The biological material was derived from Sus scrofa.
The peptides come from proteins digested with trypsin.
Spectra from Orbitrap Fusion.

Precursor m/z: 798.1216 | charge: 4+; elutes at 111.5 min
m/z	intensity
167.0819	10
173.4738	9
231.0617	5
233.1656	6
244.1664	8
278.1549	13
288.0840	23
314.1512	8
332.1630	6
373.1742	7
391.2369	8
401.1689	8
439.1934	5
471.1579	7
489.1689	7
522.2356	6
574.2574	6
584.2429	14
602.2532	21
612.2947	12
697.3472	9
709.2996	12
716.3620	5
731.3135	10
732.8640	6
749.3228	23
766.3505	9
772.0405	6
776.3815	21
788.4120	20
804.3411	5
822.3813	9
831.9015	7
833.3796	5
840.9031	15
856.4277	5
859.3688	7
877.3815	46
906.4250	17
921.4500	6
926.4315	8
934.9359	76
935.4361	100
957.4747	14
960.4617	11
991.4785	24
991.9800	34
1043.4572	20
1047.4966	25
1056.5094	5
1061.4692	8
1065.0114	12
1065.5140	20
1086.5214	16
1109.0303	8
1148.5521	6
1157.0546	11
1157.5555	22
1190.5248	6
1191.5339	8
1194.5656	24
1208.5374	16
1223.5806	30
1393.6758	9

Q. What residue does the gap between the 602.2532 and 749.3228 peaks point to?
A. The two peaks differ by 147.0696; this matches phenylalanine (F), residue mass 147.0684.

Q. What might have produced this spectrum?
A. C(cm)PETLFQPSFIGMESAGIHETTYNSIMK (confidence 0.95)

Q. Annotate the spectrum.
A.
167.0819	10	n/a
173.4738	9	n/a
231.0617	5	n/a
233.1656	6	n/a
244.1664	8	n/a
278.1549	13	y2
288.0840	23	n/a
314.1512	8	int. PSF-H2O
332.1630	6	int. PSF
373.1742	7	n/a
391.2369	8	y3
401.1689	8	n/a
439.1934	5	n/a
471.1579	7	b4-H2O
489.1689	7	b4
522.2356	6	n/a
574.2574	6	a5
584.2429	14	b5-H2O
602.2532	21	b5
612.2947	12	y10 2+
697.3472	9	y12 2+
709.2996	12	n/a
716.3620	5	int. PETLFQ
731.3135	10	b6-H2O
732.8640	6	y13 2+
749.3228	23	b6
766.3505	9	n/a
772.0405	6	n/a
776.3815	21	y14 2+
788.4120	20	n/a
804.3411	5	n/a
822.3813	9	n/a
831.9015	7	y15-H2O 2+
833.3796	5	n/a
840.9031	15	y15 2+
856.4277	5	y7
859.3688	7	b7-H2O
877.3815	46	b7
906.4250	17	y16 2+
921.4500	6	n/a
926.4315	8	n/a
934.9359	76	y17 2+
935.4361	100	y17 2+ M+1
957.4747	14	y8
960.4617	11	n/a
991.4785	24	y18 2+
991.9800	34	y18 2+ M+1
1043.4572	20	b9-H2O
1047.4966	25	n/a
1056.5094	5	n/a
1061.4692	8	b9
1065.0114	12	y19 2+
1065.5140	20	y19 2+ M+1
1086.5214	16	y9
1109.0303	8	n/a
1148.5521	6	y21-NH3 2+
1157.0546	11	y21 2+
1157.5555	22	y21 2+ M+1
1190.5248	6	b10-H2O
1191.5339	8	b10-H2O M+1
1194.5656	24	n/a
1208.5374	16	b10
1223.5806	30	y10
1393.6758	9	y12

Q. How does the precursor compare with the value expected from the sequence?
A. A theoretical m/z of 798.1199 puts the error at +2.1 ppm.

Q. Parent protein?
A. Actin, alpha skeletal muscle (ACTA1, P68137), residues 259 to 286 (shared; other genes: 15).

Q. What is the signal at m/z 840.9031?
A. The signal at m/z 840.9031 corresponds to y15 2+, namely the last 15 residues (ESAGIHETTYNSIMK), charge 2+.